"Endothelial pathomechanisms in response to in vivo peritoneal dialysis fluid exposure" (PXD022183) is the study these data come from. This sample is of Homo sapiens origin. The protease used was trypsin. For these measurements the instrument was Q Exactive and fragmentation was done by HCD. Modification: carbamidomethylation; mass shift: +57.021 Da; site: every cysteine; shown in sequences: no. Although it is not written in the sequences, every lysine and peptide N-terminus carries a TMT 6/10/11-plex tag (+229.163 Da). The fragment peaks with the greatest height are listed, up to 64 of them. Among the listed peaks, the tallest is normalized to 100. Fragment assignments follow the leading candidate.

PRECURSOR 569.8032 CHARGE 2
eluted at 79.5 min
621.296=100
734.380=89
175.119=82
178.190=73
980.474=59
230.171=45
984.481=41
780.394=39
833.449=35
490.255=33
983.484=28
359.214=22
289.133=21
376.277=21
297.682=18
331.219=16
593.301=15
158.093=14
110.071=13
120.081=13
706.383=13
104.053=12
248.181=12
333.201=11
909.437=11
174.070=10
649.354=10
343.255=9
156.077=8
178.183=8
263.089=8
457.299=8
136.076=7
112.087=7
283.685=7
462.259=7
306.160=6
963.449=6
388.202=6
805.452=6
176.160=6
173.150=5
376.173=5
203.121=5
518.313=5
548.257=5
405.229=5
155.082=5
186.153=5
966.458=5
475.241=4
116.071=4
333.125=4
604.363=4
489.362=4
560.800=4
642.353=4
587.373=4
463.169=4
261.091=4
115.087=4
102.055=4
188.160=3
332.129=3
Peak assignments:
* 175.119 = y1
* 306.160 = y2
* 405.229 = y3
* 518.313 = y4
* 649.354 = y5
* 780.394 = y6
* 359.214 = b1
* 490.255 = b2
* 621.296 = b3
* 734.380 = b4
* 833.449 = b5
* 158.093 = y1-NH3
* 289.133 = y2-NH3
* 388.202 = y3-NH3
* 331.219 = a1
* 462.259 = a2
* 593.301 = a3
* 706.383 = a4
* 805.452 = a5
* 560.800 = parent-H2O++
* 263.089 = int(MM)
* 376.173 = int(MMI)
* 475.241 = int(MMIV)
* 102.055 = immonium E
* 104.053 = immonium M
* 112.087 = immonium R-NH3
* 230.171 = intact tag
Suggested sequence: EMMIVMR
Confidence in the match: confident
PTMs: only the fixed ones
Chemical formula: C45[13C]4H88N11[15N]O12S3
Error: +0.6 ppm
Backbone bonds with an ion: 6 of 6
From protein: DNA repair protein RAD50 (RAD50, Q92878)
Species: Homo sapiens